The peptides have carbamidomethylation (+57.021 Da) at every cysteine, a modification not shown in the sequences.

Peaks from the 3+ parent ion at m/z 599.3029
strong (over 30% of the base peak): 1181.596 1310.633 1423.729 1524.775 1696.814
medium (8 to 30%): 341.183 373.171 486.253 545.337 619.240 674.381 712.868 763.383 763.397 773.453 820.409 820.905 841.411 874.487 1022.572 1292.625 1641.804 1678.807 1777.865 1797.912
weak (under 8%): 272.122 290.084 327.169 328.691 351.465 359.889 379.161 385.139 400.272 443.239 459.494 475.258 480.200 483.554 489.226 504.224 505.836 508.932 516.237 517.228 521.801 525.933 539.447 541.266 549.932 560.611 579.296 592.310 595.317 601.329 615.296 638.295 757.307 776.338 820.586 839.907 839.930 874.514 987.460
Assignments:
- 545.34: y4
- 674.38: y5 +E
- 773.45: y6 +V
- 874.49: y7 +T
- 1181.60: y9 +CF
- 1310.63: y10 +E
- 1423.73: y11 +I
- 1524.78: y12 +T
- 820.41: y13++ +D
- 1696.81: y14 +G
- 272.12: b3 +VGD
- 373.17: b4 +T
- 486.25: b5 +I
- 615.30: b6 +E
- 328.69: y5-H2O++
- 1292.63: y10-H2O
- 1678.81: y14-H2O
- 839.91: y14-H2O++
- 757.31: b7-H2O
Best hit: VGDTIECFTVEEIKR [firm, 99%]
Mods: only the fixed ones | Molecular formula: C77H126N20O27S | Calculated monoisotopic mass: 1794.8822 Da | Error: +2.6 ppm | Matched intensity: 59% | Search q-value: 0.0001 | Organism: Caulobacter vibrioides | Stretches of unproven order: C7-F8, E12-R15

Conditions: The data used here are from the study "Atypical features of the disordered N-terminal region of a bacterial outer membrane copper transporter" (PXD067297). The sample originates from Caulobacter vibrioides NA1000. Proteins were cut into peptides with trypsin. Spectra from timsTOF Pro.